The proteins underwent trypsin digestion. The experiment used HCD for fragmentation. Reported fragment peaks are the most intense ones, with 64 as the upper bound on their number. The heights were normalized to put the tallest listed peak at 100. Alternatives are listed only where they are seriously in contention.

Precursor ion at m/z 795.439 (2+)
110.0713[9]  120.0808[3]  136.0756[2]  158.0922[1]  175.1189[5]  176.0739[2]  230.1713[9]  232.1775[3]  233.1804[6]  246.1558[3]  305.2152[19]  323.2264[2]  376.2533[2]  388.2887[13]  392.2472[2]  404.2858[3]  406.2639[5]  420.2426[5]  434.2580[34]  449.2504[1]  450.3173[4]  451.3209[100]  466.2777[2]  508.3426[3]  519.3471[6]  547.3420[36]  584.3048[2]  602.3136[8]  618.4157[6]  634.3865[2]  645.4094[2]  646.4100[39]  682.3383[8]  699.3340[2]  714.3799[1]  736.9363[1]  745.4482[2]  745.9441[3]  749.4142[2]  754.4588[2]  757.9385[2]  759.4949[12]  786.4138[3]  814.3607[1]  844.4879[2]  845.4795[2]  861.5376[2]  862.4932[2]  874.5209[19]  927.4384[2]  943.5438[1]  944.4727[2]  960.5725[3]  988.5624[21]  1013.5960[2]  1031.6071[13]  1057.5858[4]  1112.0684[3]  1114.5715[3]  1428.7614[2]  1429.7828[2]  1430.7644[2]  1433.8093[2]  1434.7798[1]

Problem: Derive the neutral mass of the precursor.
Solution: The value is 1588.863 Da, the product of (m/z − 1.00728) and 2.

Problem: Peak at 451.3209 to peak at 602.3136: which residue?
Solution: The difference is 150.9927, which corresponds to cysteine (C) with trioxidation, residue mass 150.9939.

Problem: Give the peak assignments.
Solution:
451.3209 y1
646.4100 b3
547.3420 b2
434.2580 b1
988.5624 b6
874.5209 b5
305.2152 cleaved tag
759.4949 b4
602.3136 y2
618.4157 a3
519.3471 a2
406.2639 a1
960.5725 a6
944.4727 y5
927.4384 y5-17
699.3340 y3-17
584.3048 y2-18
814.3607 y4-17

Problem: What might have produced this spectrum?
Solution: [TMTpro]-ELVLDNC[Trioxidation]K[TMTpro]
Assignment confidence: 90%

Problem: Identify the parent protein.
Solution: Acidic leucine-rich nuclear phosphoprotein 32 family member B (ANP32B, Q92688), residues 21 to 28.

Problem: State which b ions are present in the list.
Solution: b1, b2, b3, b4, b5 and b6.

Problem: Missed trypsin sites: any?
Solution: No site was missed.